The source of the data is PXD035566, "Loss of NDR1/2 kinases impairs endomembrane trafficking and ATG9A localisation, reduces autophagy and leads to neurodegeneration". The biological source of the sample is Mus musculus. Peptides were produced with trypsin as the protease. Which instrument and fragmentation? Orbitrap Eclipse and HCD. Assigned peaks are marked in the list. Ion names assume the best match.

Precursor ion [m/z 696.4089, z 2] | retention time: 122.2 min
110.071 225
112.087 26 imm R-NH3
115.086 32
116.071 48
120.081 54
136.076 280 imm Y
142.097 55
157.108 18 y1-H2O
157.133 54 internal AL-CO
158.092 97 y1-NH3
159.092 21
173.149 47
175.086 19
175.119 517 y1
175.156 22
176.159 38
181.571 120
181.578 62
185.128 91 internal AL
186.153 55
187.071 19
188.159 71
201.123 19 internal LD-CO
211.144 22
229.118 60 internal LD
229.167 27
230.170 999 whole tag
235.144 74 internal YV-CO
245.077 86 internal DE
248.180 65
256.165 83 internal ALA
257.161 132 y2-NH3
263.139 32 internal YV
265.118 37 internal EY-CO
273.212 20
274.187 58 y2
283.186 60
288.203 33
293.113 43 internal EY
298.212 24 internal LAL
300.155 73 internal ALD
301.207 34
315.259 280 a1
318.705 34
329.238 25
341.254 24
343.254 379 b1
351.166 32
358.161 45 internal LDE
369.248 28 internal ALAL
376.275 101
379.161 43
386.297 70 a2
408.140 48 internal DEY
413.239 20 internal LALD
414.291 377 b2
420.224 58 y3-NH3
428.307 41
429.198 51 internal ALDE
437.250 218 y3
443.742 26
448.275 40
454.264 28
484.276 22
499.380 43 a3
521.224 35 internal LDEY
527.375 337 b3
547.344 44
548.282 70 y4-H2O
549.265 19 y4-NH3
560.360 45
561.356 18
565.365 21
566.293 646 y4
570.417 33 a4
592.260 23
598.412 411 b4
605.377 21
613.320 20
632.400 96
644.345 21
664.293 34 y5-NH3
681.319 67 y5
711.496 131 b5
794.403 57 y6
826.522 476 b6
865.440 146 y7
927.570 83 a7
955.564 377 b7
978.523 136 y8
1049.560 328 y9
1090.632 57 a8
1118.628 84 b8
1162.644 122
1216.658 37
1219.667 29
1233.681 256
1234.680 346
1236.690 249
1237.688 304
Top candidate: [TMT6plex]-LALALDEYVR
Certainty: 99%
Mods: a TMT 6/10/11-plex tag on the N-terminus
Monoisotopic mass: 1390.8023 Da
Mass error: +0.7 ppm
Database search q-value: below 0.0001
Protein match: Protein WWC2 (Wwc2, Q6NXJ0)
Residues: 125-134
Protein's organism: Mus musculus
Observed mass: 1390.803 Da
Residues the ladder does not order: none